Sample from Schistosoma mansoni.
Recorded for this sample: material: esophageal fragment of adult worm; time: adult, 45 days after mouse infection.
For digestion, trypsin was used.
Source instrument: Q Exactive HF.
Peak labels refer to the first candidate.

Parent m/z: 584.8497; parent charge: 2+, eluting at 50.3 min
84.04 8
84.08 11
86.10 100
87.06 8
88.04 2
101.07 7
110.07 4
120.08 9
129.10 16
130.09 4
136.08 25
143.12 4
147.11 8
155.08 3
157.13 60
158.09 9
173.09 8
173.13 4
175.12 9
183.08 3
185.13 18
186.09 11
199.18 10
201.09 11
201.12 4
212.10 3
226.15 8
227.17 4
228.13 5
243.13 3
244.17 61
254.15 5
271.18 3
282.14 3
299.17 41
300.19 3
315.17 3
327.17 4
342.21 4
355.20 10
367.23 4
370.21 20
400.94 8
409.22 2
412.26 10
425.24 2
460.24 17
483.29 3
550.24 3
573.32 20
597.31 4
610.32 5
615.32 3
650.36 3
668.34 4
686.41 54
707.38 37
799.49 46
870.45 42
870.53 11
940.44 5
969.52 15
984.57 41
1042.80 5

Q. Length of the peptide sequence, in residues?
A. It has 11 residues.

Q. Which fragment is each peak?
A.
| m/z | ion |
|---|---|
| 147.11 | y1 |
| 244.17 | y2 |
| 460.24 | y4 |
| 573.32 | y5 |
| 686.41 | y6 |
| 799.49 | y7 |
| 870.53 | y8 |
| 984.57 | y9 |
| 185.13 | b2 |
| 299.17 | b3 |
| 370.21 | b4 |
| 483.29 | b5 |
| 129.10 | y1-H2O |
| 130.09 | y1-NH3 |
| 226.15 | y2-H2O |
| 355.20 | y3-H2O |
| 282.14 | b3-NH3 |
| 157.13 | a2 |
| 271.18 | a3 |
| 342.21 | a4 |
| 158.09 | NA-CO internal |
| 173.13 | LS-CO internal |
| 186.09 | NA internal |
| 199.18 | II-CO internal |
| 201.12 | LS internal |
| 227.17 | II internal |
| 228.13 | IN internal |
| 412.26 | INAI internal |
| 84.04 | imm. E-H2O |
| 84.08 | imm. K-NH3 |
| 86.10 | imm. L/I |
| 87.06 | imm. N |

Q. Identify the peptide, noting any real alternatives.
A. AINAIILSEPK
Confidence: 99%
Alternatives: none
Probably co-isolated: EAVYGQIFSR, charge 2, m/z 585.30; its peaks: y1 175.12, b2 201.09, y3 409.22, y5 650.36, y6 707.38, y7 870.45, y8 969.52